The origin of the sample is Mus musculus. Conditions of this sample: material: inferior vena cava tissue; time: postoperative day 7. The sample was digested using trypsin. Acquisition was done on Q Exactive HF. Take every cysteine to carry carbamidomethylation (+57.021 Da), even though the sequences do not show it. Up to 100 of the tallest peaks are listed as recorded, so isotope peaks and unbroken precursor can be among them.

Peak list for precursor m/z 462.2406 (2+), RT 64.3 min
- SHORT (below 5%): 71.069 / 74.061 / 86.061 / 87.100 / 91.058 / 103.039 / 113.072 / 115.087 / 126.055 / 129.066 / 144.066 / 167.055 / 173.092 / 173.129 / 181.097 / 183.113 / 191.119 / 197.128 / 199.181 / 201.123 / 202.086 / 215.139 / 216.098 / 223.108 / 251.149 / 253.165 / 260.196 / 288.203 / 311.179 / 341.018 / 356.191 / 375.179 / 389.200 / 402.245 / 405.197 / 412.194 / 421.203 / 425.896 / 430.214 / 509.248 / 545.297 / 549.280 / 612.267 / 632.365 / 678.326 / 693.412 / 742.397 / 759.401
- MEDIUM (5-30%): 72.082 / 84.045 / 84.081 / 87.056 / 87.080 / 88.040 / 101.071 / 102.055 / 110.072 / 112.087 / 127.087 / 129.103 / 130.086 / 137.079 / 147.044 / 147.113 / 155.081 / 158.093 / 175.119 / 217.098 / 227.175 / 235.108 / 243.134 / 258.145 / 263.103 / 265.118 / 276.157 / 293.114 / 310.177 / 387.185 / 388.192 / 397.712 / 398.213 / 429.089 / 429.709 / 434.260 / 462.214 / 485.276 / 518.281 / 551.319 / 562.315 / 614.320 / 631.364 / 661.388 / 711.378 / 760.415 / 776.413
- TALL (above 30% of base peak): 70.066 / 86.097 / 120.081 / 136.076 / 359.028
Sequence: YELLEEK, confident
Modifications: none
Elemental formula: C42H66N8O15
Calculated monoisotopic mass: 922.4648 Da
Cleavages seen: 6 of 6
Precursor neutral mass: 922.467 Da
Order taken from the database: none
Interpreted peaks: 84.045 = E-H2O immonium | 84.081 = K-NH3 immonium | 86.097 = L/I immonium | 87.100 = L/I immonium iso1 | 102.055 = E immonium | 129.103 = y1-H2O | 130.086 = y1-NH3 | 136.076 = Y immonium | 137.079 = Y immonium iso1 | 147.113 = y1 | 258.145 = y2-H2O | 265.118 = a2 | 276.157 = y2 | 293.114 = b2 | 387.185 = y3-H2O | 388.192 = b3-H2O | 405.197 = y3 | 518.281 = y4 | 631.364 = y5 | 632.365 = y5 iso1 | 742.397 = y6-H2O | 760.415 = y6